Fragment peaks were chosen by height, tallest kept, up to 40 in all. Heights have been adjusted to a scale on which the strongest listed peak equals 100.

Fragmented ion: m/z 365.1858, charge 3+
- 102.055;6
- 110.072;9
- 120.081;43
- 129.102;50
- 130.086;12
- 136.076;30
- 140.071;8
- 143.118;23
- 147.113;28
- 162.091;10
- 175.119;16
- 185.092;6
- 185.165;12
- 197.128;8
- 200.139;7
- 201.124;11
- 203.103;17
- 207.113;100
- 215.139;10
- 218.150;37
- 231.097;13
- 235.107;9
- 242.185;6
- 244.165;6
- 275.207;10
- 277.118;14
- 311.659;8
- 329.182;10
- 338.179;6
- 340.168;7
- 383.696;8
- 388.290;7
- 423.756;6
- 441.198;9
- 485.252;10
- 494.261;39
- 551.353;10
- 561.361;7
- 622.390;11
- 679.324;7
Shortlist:
* VLSDGHFYR - 99%
Modified residues: none
Molecular formula: C50H72N14O14
Monoisotopic mass: 1092.5352 Da
Error: +0.3 ppm
Intensity explained: 24%
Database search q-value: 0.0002
Observed mass: 1092.536 Da
Residues the ladder does not order: V1-L2, S3-D4
Peak annotations: 120.081 [imm(F)]; 136.076 [imm(Y)]; 175.119 [y_1]; 185.165 [a_2]; 485.252 [y_3]; 441.198 [y_7++]; 110.072 [imm(H)]; 311.659 [y_4++]; 679.324 [y_5]; 340.168 [y_5++]; 338.179 [y_2]

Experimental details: Digestion enzyme: trypsin. Spectra from Q Exactive HF, fragmentation method HCD.